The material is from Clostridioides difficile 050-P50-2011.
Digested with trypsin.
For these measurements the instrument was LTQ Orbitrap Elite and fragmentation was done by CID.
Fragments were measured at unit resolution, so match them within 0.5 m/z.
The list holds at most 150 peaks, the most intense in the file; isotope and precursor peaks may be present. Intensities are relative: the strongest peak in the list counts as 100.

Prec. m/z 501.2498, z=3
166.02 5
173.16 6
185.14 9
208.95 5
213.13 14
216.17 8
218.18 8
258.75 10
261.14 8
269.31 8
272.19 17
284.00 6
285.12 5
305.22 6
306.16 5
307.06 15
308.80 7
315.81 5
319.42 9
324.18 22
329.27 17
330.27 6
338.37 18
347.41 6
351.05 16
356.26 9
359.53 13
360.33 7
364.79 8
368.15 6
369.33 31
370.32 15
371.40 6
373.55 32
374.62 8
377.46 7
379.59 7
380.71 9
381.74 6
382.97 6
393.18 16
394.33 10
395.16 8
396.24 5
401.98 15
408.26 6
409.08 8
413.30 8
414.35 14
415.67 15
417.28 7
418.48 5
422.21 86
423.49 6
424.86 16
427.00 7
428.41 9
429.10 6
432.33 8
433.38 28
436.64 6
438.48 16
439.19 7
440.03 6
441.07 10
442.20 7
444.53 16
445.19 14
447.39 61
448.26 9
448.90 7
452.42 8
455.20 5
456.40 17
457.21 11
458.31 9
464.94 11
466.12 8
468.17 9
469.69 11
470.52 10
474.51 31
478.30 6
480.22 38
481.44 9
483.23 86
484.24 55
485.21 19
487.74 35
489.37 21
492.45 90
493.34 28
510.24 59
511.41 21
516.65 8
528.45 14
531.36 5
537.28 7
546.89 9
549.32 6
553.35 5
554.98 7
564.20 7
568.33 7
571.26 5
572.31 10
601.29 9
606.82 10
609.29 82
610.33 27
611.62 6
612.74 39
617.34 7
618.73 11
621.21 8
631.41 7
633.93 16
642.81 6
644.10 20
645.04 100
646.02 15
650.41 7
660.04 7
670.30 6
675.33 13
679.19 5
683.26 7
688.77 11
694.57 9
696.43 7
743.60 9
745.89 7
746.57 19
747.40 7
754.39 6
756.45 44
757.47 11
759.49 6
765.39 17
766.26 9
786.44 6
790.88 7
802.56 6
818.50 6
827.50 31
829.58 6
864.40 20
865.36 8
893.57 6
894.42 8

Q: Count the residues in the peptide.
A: Its length is 14 residues.

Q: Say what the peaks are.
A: 218.18 is y2, 510.24 is y4, 609.29 is y5, 756.45 is y6, 827.50 is y7, 487.74 is y8^2, 528.45 is b6, 675.33 is b7, 338.37 is b7^2, 373.55 is b8^2, 893.57 is b9, 447.39 is b9^2, 329.27 is y3-18 or b7-18^2, 414.35 is b4 or y7^2, 511.41 is y4 13C, 610.33 is y5 13C, 757.47 is y6 13C

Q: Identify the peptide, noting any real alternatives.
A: KIGDGGM[+15.9949]AFVYEAK (very high)

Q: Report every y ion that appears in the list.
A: y2, y4, y5, y6, y7 and y8.

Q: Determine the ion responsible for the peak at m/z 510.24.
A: The peak at m/z 510.24 is y4: the last 4 residues (YEAK), charge 1+.

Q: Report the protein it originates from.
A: non-specific serine/threonine protein kinase (pknB, A0A9P3WRT1), residues 15 to 28; number of other genes with the same peptide: 4.